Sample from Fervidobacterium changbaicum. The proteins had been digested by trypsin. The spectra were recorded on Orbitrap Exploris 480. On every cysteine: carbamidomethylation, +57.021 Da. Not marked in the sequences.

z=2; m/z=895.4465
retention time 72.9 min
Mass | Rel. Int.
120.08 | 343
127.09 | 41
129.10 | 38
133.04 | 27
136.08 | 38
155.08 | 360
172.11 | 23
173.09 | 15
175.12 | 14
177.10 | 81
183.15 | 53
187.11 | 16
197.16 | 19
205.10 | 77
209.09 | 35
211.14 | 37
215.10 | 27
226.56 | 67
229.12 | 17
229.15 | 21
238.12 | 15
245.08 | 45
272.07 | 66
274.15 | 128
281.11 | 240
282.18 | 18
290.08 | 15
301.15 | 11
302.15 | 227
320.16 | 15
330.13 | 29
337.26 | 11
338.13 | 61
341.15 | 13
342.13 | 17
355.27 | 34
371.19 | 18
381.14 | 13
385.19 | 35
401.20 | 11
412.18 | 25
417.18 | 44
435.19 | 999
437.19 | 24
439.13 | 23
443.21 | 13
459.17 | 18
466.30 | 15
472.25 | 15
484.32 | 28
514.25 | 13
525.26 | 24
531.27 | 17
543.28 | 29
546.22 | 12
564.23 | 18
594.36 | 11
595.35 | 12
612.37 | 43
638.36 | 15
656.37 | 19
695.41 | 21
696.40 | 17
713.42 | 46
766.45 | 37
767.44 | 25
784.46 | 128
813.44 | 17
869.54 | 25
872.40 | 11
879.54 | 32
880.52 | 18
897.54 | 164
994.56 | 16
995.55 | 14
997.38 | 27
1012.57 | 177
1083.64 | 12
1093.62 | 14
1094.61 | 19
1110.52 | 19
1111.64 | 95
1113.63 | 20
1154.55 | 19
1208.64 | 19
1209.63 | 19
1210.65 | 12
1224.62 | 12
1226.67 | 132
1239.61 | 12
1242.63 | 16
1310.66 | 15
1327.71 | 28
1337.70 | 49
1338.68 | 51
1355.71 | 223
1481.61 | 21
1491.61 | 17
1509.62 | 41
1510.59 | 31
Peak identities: 281.11 (y2); 338.13 (y3); 435.19 (y4); 564.23 (y5); 355.27 (b3); 484.32 (b4); 612.37 (b5); 713.42 (b6); 784.46 (b7); 897.54 (b8); 1012.57 (b9); 1111.64 (b10); 1226.67 (b11); 1355.71 (b12); 417.18 (y4-18); 546.22 (y5-18); 337.26 (b3-18); 466.30 (b4-18); 594.36 (b5-18); 595.35 (b5-17); 695.41 (b6-18); 696.40 (b6-17); 766.45 (b7-18); 767.44 (b7-17); 879.54 (b8-18); 880.52 (b8-17); 994.56 (b9-18); 995.55 (b9-17); 1093.62 (b10-18); 1094.61 (b10-17); 1208.64 (b11-18); 1209.63 (b11-17); 1337.70 (b12-18); 1338.68 (b12-17); 1083.64 (a10); 1327.71 (a12); 127.09 (int(PG-28)); 155.08 (int(PG)); 173.09 (int(TA)); 177.10 (int(GF-28)); 187.11 (int(DV-28)); 205.10 (int(GF)); 215.10 (int(DV)); 229.12 (int(ID)); 245.08 (int(DE)); 301.15 (int(QTA)); 302.15 (int(PGF)); 330.13 (int(DVD)); 342.13 (int(DEP)); 371.19 (int(IEQ)); 401.20 (int(TAID)); 443.21 (int(IDVD)); 459.17 (int(DVDE)); 120.08 (immonium F)
Candidate: KLIEQTAIDVDEPGFD
How sure: 0.99
Modifications: none
Formula: C79H124N18O29
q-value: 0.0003
Precursor neutral mass: 1788.878 Da
Termini: one end was not made by the enzyme
Residues the ladder does not order: K1-I3, F15-D16